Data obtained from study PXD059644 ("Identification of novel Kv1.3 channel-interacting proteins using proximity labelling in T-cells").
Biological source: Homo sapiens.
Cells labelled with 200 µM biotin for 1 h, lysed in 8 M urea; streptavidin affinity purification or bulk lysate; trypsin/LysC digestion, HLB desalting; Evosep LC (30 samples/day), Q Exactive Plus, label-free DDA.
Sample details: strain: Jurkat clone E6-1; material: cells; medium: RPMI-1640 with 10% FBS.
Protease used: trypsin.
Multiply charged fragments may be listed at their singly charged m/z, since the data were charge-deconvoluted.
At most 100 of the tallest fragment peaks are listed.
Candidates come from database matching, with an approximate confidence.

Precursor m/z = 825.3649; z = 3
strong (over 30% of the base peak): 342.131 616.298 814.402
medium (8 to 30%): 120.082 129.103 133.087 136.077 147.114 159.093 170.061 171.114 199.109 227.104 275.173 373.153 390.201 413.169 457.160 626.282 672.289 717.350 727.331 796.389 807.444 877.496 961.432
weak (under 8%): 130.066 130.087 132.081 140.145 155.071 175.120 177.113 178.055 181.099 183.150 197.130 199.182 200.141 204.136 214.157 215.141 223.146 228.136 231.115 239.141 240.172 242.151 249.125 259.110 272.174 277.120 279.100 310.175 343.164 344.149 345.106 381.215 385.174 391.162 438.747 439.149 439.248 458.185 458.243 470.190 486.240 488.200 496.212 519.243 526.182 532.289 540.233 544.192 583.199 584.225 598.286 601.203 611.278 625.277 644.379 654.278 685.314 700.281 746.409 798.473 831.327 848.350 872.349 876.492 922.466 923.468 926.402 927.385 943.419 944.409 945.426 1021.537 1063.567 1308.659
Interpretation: EFNLDDNIPEDDSGVPTPEDAGK
Estimated confidence: confident
Formula: C104H156N26O44
Bonds covered: 12 of 22
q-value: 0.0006
Protein match: SAM and SH3 domain-containing protein 3 (SASH3, O75995)
Residues: 45-67
Species: Homo sapiens
Order taken from the database: E1-F2, L4-N7, P9-V15
Peaks accounted for: 120.08 (immonium F) | 129.10 (y1-H2O) | 130.09 (y1-NH3) | 147.11 (y1) | 171.11 (internal PT-CO) | 181.10 (internal PT-H2O) | 197.13 (internal VP) | 199.11 (internal PT) | 200.14 (internal NL-CO) | 204.14 (y2) | 227.10 (internal PE) | 228.14 (internal NL) | 249.13 (a2) | 259.11 (b2-H2O) | 275.17 (y3) | 277.12 (b2) | 342.13 (internal PED) | 343.16 (internal NLD) | 344.15 (internal LDD) | 345.11 (internal DDN) | 373.15 (b3-H2O) | 390.20 (y4) | 391.16 (b3) | 413.17 (internal PEDA) | 457.16 (internal PEDD) | 470.19 (internal PEDAG) | 486.24 (b4-H2O) | 519.24 (y5) | 540.23 (internal PTPED) | 544.19 (internal PEDDS) | 598.29 (y6-H2O) | 616.30 (y6) | 717.35 (y7) | 796.39 (y8-H2O) | 814.40 (y8) | 831.33 (b7-NH3) | 848.35 (b7) | 943.42 (b8-H2O) | 944.41 (b8-NH3) | 961.43 (b8)